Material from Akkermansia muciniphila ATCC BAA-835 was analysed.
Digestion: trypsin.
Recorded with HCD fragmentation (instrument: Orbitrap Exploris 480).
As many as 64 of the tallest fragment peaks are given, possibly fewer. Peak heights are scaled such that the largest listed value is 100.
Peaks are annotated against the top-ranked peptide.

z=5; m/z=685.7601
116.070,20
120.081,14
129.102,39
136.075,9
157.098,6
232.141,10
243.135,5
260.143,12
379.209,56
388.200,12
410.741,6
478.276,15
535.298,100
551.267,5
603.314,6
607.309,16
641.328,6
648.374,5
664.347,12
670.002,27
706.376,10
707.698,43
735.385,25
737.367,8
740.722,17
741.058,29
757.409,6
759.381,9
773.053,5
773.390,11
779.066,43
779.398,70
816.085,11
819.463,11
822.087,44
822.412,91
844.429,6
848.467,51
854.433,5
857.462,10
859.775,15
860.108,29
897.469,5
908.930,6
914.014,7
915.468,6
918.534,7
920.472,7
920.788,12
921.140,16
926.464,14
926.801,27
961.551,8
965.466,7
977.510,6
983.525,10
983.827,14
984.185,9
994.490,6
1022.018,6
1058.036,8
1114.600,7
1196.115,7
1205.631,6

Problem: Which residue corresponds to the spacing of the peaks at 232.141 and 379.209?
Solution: The residue matching the gap of 147.068 is phenylalanine (F), residue mass 147.068.

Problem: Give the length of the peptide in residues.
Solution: 32 amino acid residues.

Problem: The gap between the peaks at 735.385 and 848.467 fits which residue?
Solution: Subtraction gives 113.082, which matches the residue mass of leucine or isoleucine (L/I) (113.084).

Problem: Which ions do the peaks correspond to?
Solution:
y(2) +GR 232.141
y(3) +F 379.209
y(4) +V 478.276
y(5) +G 535.298
y(6) +I 648.374
y(20) 3+ 670.002
y(21) 3+ +L 707.698
y(22) 3+ +V 740.722
y(23) 3+ +D 779.066
y(24) 3+ +E 822.087
y(25) 3+ +L 859.775
y(26) 3+ +L 897.469
y(27) 3+ +A 921.140
b(2) +MK 260.143
b(3) +Q 388.200
b(4) +Y 551.267
b(5) +L 664.347
b(6) +A 735.385
b(7) +L 848.467
b(8) +L 961.551
b(10) +ED 1205.631
b(10) 2+ 603.314
b(26) 3+ 926.464
internal GV-CO 129.102
internal GV 157.098
internal LE 243.135
imm(F) 120.081
imm(Y) 136.075
y(22) 3+ isotope 741.058
y(23) 3+ isotope 779.398
y(25) 3+ isotope 860.108
b(26) 3+ isotope 926.801

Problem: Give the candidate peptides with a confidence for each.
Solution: MKQYLALLEDVLSNGAGREDRTGTGTIGVFGR
Match confidence: 99%
Close rivals: none in contention

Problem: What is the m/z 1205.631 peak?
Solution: mz=1205.631; ion=b(10); description=the first 10 residues (MKQYLALLED), charge 1+